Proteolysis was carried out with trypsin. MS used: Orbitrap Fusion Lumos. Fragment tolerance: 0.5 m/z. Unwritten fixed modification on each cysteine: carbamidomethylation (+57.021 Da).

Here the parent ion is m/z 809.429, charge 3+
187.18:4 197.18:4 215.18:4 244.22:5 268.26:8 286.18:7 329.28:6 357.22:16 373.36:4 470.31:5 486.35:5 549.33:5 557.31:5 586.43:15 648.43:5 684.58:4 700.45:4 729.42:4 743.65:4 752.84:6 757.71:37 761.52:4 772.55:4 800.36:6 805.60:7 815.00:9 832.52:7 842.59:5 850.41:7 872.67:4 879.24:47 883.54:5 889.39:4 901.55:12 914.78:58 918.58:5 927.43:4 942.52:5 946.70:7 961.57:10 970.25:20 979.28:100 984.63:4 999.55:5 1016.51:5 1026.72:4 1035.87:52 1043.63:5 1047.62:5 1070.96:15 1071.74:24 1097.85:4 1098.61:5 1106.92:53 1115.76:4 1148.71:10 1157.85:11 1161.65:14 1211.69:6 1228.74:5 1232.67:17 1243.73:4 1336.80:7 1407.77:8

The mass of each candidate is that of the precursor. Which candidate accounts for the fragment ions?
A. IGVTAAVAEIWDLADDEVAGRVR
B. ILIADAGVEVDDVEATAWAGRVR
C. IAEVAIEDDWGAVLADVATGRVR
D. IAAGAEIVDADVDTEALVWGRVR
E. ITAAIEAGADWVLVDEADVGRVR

E

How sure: 0.99
Marked peaks: a(2)+ at 187.18, b(2)-H2O+ at 197.18, b(2)+ at 215.18, y(4)++ at 244.22, b(3)-H2O+ at 268.26, b(3)+ at 286.18, b(4)+ at 357.22, y(5)+ at 586.43, y(13)++ at 757.71, y(7)+ at 772.55, y(14)++ at 815.00, y(15)++ at 850.41, y(16)++ at 879.24, y(8)-H2O+ at 883.54, y(8)+ at 901.55, y(17)++ at 914.78, b(19)-H2O++ at 961.57, y(18)-H2O++ or b(19)++ at 970.25, y(18)++ at 979.28, y(9)+ at 1016.51, y(19)++ at 1035.87, y(20)++ at 1070.96, y(21)++ at 1106.92, y(10)+ at 1115.76, y(11)-NH3+ at 1211.69, y(11)+ at 1228.74